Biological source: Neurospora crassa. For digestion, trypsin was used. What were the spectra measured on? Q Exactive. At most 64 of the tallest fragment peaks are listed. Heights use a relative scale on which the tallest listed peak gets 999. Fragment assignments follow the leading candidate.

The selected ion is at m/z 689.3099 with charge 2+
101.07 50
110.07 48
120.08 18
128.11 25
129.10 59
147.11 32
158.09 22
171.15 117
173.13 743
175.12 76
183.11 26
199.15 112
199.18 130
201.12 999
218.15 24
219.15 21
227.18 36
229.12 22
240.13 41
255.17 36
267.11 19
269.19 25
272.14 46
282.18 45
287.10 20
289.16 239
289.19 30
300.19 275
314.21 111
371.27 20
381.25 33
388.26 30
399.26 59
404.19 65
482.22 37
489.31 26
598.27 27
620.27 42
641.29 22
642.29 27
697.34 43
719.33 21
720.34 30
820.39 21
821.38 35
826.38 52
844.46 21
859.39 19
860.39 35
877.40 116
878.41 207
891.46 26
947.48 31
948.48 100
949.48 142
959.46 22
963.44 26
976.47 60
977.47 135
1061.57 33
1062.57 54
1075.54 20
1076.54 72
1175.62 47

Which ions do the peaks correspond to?
y(1) +R = 175.12, y(4) +EYM = 598.27, y(5) +V = 697.34, y(6) +E = 826.38, y(7) +H = 963.44, y(7)^2 = 482.22, b(2) +DL = 229.12, y(1)-NH3 = 158.09, a(2) = 201.12, Imm-H = 110.07

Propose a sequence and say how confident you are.
DLGEHEVEYMR
How sure: 0.99

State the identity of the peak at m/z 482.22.
m/z 482.22 = y(7)^2; the last 7 residues (HEVEYMR), charge 2+.

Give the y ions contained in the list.
y1, y4, y5, y6 and y7.